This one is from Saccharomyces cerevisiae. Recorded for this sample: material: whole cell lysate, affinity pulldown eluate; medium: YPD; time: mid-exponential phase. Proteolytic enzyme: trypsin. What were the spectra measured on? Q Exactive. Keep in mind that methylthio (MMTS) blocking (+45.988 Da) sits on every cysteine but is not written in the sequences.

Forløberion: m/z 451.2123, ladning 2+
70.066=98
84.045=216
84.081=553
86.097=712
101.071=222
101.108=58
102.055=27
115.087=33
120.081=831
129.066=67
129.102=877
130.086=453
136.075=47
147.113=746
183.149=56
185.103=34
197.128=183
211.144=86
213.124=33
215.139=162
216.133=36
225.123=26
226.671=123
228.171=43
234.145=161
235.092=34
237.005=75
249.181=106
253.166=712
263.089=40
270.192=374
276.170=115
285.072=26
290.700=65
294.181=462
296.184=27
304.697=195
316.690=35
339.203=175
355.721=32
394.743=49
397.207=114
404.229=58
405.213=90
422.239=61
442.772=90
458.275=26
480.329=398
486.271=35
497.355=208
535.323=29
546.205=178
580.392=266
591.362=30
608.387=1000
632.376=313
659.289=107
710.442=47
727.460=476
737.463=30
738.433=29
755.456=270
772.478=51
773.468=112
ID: EILCYSK
Match confidence: 99%
Modifications: only the fixed ones
Formula: C39H64N8O12S2
Theoretical neutral mass: 900.4085 Da
Cleavages seen: 5 of 6
Measured neutral mass: 900.410 Da
Stretches of unproven order: E1-I2
Peak annotations:
m/z 84.045: imm(E-H2O)
m/z 84.081: imm(K-NH3)
m/z 86.097: imm(L/I)
m/z 101.108: imm(K)
m/z 102.055: a1
m/z 129.102: y1-H2O
m/z 130.086: y1-NH3
m/z 136.075: imm(Y)
m/z 147.113: y1
m/z 215.139: a2
m/z 216.133: y2-H2O
m/z 225.123: b2-H2O
m/z 234.145: y2
m/z 397.207: y3
m/z 546.205: y4
m/z 659.289: y5